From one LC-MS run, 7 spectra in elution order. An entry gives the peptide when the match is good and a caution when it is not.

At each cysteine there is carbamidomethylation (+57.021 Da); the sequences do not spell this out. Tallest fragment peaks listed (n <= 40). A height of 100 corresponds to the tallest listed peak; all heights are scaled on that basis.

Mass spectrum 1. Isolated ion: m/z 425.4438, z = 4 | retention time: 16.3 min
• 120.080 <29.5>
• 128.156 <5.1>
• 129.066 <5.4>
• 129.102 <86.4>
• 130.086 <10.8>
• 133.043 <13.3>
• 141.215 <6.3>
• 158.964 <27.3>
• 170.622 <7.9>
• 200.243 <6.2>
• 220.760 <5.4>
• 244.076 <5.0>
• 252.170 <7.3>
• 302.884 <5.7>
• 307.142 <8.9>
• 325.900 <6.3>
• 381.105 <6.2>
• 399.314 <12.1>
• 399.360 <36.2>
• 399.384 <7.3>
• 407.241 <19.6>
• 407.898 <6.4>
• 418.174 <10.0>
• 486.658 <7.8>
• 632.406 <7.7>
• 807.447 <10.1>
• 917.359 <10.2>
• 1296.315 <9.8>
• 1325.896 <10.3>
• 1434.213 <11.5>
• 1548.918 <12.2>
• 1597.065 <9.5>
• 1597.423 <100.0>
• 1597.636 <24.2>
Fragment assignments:
- y2 +CK, 307.142
- y1-H2O, 129.102
- y1-NH3, 130.086
- y3-NH3, 418.174
- y7-NH3, 917.359
- imm F, 120.080
- imm C(cam), 133.043
Proposed sequence: KGGFCSKPNQCQCK
Estimated probability: 0.60

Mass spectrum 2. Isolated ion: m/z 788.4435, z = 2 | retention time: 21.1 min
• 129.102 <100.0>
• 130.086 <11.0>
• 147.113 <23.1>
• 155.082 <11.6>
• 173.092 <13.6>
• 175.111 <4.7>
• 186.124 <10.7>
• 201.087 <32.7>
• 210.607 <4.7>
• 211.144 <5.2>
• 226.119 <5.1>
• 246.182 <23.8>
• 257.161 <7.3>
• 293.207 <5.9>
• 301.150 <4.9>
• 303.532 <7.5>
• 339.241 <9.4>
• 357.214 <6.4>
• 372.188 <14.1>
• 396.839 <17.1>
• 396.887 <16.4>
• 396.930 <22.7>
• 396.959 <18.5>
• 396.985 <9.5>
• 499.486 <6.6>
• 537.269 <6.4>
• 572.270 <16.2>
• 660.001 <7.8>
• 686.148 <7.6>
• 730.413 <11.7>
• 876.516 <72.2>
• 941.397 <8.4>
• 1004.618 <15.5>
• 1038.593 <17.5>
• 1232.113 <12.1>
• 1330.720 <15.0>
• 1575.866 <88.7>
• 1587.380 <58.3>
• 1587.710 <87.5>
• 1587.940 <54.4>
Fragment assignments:
- y1 +K, 147.113
- y2 +V, 246.182
- y7, 876.516
- y8 +K, 1004.618
- b2 +AE, 201.087
- b6, 572.270
- b10, 1038.593
- y1-H2O, 129.102
- y1-NH3, 130.086
- y3-H2O, 357.214
- a2, 173.092
- int(AGK), 257.161
- int(GKD), 301.150
- int(KPI), 339.241
- int(AGKD), 372.188
- int(PIKYEV), 730.413
Proposed sequence: AEAGKDKPIKYEVK
Estimated probability: 0.90

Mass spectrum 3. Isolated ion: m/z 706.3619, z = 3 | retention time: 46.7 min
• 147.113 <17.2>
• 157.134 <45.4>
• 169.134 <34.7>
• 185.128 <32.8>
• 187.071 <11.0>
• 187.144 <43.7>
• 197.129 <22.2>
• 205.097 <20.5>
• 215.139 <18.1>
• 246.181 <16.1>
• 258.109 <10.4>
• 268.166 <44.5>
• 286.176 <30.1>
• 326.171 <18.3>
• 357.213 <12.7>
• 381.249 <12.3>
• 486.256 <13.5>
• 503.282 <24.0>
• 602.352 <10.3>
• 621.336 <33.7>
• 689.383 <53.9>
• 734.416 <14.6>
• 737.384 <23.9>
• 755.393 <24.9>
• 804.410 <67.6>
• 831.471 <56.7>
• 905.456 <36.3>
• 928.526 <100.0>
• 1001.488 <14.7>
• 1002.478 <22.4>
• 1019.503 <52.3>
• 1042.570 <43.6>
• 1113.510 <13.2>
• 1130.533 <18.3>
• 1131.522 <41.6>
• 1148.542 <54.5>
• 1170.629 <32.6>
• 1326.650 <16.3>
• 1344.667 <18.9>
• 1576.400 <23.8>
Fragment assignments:
- y1 +K, 147.113
- y2 +V, 246.181
- y4 +QE, 503.282
- y5 +V, 602.352
- y6 +S, 689.383
- y7 +D, 804.410
- y8 +T, 905.456
- y9 +N, 1019.503
- y10 +E, 1148.542
- y12 +PV, 1344.667
- b2 +AL, 185.128
- b3 +T, 286.176
- y3-H2O, 357.213
- y4-NH3, 486.256
- y9-H2O, 1001.488
- y9-NH3, 1002.478
- y10-H2O, 1130.533
- y10-NH3, 1131.522
- y12-H2O, 1326.650
- b3-H2O, 268.166
- b4-H2O, 381.249
- b8-H2O, 755.393
- a2, 157.134
- int(PV-CO), 169.134
- int(EG), 187.071
- int(LT-CO), 187.144
- int(PV), 197.129
- int(LT), 215.139
- int(QE), 258.109
- int(PVE), 326.171
Proposed sequence: ALTIEGTSPVENTDSVQEVK
Estimated probability: 0.99
Likely co-fragmented peptide: FGEESPYHQNPPLSVYPR (3+), giving b2 205.097, y5 621.336, y6 734.416, y7 831.471, y8 928.526, y9 1042.570, y10 1170.629

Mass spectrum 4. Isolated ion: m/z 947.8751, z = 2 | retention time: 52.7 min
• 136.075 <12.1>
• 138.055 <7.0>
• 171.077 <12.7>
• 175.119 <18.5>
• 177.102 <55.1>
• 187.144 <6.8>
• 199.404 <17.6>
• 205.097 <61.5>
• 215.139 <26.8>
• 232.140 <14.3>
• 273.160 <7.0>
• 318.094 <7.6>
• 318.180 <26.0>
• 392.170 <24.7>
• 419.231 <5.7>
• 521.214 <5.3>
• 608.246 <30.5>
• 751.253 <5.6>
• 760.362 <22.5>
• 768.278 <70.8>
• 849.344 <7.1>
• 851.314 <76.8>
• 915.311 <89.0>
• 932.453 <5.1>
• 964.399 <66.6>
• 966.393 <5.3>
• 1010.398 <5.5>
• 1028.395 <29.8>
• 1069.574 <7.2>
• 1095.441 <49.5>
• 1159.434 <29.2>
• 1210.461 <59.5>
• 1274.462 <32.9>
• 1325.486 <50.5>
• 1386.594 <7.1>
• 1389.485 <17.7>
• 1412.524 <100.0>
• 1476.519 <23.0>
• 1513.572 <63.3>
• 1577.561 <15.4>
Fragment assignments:
- y1 +R, 175.119
- y2 +G, 232.140
- y3 +C, 392.170
- y4 +E, 521.214
- y5 +S, 608.246
- y6 +C, 768.278
- y7 +M[Oxidation], 915.311
- y8 +I, 1028.395
- y9 +M, 1159.434
- y10 +D, 1274.462
- y11 +D, 1389.485
- y12 +S, 1476.519
- y13 +T, 1577.561
- b2 +GF, 205.097
- b3 +L, 318.180
- b4 +T, 419.231
- y6-NH3, 751.253
- y7-CH4SO, 851.314
- y8-CH4SO, 964.399
- y9-CH4SO, 1095.441
- y10-CH4SO, 1210.461
- y11-CH4SO, 1325.486
- y12-CH4SO, 1412.524
- y13-CH4SO, 1513.572
- b8-H2O, 849.344
- a2, 177.102
- int(LT-CO), 187.144
- int(LT), 215.139
- int(SDD), 318.094
Proposed sequence: GFLTSDDMIM[Oxidation]CSECGR
Estimated probability: 0.99

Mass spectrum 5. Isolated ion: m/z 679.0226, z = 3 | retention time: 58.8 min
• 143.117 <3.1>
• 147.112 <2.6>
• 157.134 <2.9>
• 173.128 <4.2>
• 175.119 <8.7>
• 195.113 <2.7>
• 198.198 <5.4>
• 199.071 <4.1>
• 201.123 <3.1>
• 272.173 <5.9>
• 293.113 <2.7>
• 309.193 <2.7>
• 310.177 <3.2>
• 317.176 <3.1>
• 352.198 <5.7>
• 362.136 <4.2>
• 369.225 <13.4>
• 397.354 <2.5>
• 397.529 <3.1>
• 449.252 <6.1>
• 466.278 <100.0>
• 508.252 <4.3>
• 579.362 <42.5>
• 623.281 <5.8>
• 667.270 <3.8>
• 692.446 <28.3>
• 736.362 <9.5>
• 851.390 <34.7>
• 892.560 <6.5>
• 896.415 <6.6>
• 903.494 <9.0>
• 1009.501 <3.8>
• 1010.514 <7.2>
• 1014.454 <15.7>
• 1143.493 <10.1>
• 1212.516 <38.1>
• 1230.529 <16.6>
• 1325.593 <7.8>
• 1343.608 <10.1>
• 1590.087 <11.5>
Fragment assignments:
- y1 +R, 175.119
- y2 +P, 272.173
- y3 +P, 369.225
- y4 +P, 466.278
- y5 +I, 579.362
- y6 +I, 692.446
- y8 +SL, 892.560
- b5, 508.252
- b6 +D, 623.281
- b7 +I, 736.362
- b8 +D, 851.390
- b9 +Y, 1014.454
- b10 +E, 1143.493
- b11 +S, 1230.529
- b12 +L, 1343.608
- y3-NH3, 352.198
- y4-NH3, 449.252
- b11-H2O, 1212.516
- b12-H2O, 1325.593
- a2, 157.134
- int(SL-CO), 173.128
- int(PP), 195.113
- int(SL), 201.123
- int(YE), 293.113
Proposed sequence: AIGHEDIDYESLIIPPPR
Estimated probability: 0.99

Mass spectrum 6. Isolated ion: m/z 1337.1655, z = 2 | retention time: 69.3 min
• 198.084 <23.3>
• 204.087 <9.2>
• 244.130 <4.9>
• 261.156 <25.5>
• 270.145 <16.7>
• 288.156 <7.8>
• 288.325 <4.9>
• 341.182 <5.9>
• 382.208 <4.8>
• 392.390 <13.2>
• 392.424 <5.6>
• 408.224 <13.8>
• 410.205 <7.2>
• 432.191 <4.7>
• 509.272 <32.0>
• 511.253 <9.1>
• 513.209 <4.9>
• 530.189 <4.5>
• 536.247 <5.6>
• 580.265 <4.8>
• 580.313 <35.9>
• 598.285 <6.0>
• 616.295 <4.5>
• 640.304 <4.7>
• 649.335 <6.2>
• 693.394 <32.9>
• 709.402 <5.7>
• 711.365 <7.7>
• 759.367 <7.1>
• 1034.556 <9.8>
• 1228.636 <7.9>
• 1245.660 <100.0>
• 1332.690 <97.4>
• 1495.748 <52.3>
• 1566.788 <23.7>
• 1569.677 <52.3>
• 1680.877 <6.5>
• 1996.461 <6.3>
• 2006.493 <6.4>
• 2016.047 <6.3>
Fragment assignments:
- y2 +NK, 261.156
- y3 +F, 408.224
- y4 +T, 509.272
- y5 +A, 580.313
- y6 +L, 693.394
- y10, 1034.556
- y12 +PN, 1245.660
- y13 +S, 1332.690
- y14 +Y, 1495.748
- y15 +A, 1566.788
- b3 +SLS, 288.156
- y2-NH3, 244.130
- y12-NH3, 1228.636
- b3-H2O, 270.145
- b4-H2O, 341.182
- b7-H2O, 616.295
- int(CSLA), 432.191
Proposed sequence: SLSASTSLCSLAYSPNGGNILATFNK
Estimated probability: 0.90

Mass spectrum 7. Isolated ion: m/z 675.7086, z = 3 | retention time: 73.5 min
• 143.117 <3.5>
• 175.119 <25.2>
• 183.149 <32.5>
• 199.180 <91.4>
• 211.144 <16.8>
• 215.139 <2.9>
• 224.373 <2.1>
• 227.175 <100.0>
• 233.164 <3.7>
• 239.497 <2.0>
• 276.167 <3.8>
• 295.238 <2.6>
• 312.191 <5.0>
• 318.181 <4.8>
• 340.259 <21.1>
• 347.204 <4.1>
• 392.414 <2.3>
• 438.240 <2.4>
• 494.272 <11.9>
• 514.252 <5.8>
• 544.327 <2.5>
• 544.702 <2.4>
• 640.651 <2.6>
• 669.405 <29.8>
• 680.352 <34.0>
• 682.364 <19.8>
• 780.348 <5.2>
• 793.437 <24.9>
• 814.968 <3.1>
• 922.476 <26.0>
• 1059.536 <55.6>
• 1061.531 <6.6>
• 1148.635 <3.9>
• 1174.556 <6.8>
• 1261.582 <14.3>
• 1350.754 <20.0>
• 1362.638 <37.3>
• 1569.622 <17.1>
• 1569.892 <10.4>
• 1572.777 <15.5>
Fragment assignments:
- y1 +R, 175.119
- y2 +T, 276.167
- y3 +A, 347.204
- y4 +F, 494.272
- y5 +W, 680.352
- y6 +I, 793.437
- y7 +E, 922.476
- y8 +H, 1059.536
- y9 +D, 1174.556
- y11 +TS, 1362.638
- y13 +PL, 1572.777
- b2 +LL, 227.175
- b3 +I, 340.259
- a2, 199.180
- int(IP-CO), 183.149
- int(IP), 211.144
- int(LT), 215.139
- int(PLT), 312.191
- int(PLTSD), 514.252
Proposed sequence: LLIIPLTSDHEIWFATR
Estimated probability: 0.99

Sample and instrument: Species of origin: Schistosoma mansoni. Experimental condition: material: esophageal fragment; time: adult, 45 days after mouse infection. Peptides were produced with trypsin as the protease.